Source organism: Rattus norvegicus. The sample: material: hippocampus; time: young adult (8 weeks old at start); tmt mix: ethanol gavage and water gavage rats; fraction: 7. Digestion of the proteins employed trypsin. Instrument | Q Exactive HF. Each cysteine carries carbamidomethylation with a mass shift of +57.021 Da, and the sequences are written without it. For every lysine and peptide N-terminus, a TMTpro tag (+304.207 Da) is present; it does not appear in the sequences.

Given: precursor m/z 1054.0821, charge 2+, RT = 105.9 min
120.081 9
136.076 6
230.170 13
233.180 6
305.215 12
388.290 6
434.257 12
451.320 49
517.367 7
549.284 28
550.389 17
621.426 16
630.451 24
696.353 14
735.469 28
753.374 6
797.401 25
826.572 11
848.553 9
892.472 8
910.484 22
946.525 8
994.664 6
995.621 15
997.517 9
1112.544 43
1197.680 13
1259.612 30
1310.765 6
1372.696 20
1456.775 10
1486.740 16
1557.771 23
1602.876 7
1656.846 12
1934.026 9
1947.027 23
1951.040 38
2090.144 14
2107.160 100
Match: EDFTLSDFINAVK
P(correct): 0.99
Chemical formula: C84[13C]14H153N17[15N]4O29
Matched intensity: 73%
Precursor neutral mass: 2106.150 Da
Residues the ladder does not order: none
Fragment matches: immonium F 120.081, cleaved tag 305.215, b1 434.257, y1 451.320, b2 549.284, y2 550.389, y3 621.426, b3 696.353, y4 735.469, b4 797.401, y5 848.553, b5-H2O 892.472, b5 910.484, y6 995.621, b6 997.517, b7 1112.544, y8 1197.680, b8 1259.612, y9 1310.765, b9 1372.696, b10 1486.740, b11 1557.771, b12 1656.846, p 2107.160